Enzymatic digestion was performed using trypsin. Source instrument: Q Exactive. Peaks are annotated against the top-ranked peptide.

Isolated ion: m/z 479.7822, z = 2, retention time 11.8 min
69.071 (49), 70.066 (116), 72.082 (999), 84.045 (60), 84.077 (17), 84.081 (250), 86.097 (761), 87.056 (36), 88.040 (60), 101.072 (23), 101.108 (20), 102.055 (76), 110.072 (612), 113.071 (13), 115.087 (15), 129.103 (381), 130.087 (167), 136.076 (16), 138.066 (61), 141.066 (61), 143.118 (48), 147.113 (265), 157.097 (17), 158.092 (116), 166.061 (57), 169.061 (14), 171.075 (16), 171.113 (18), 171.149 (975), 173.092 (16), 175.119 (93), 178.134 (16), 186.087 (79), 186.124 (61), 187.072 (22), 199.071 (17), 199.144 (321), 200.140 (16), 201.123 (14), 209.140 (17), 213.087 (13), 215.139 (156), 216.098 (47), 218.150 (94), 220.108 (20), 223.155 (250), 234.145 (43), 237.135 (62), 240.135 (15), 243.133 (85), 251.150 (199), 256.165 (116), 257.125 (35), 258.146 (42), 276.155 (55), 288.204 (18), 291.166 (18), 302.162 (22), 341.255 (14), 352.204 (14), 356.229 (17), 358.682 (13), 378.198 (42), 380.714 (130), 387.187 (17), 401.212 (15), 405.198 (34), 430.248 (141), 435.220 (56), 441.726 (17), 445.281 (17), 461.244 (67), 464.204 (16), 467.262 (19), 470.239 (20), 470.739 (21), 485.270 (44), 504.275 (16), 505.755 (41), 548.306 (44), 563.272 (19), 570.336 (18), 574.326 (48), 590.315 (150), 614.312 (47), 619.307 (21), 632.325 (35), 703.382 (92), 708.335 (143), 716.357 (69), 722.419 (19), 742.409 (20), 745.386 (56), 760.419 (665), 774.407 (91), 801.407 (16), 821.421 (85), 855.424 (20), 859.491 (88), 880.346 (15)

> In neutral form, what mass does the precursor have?
First m/z − 1.00728, then × 2: 957.550 Da.

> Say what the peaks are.
72.08: imm V
171.15: a2
86.10: imm L/I
760.42: y7
129.10: y1-H2O
199.14: b2
147.11: y1
84.08: imm K-NH3
130.09: y1-NH3
590.32: y5
430.25: y8²⁺
380.71: y7²⁺
256.17: b3
859.49: y8
102.06: imm E
186.12: internal GK
84.05: imm E-H2O
276.16: y2
143.12: internal GL-CO
258.15: y2-H2O
405.20: y3
101.11: imm K
742.41: y7-H2O
171.11: internal GL
387.19: y3-H2O
157.10: internal VG
356.23: internal GLGK
352.20: y6²⁺

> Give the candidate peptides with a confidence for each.
VVGLGKEEK
Estimated probability: 99%

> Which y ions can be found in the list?
y1, y2, y3, y5, y6, y7 and y8.

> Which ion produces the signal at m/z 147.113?
You are looking at y1 at m/z 147.113, which corresponds to the last residue (K), charge 1+.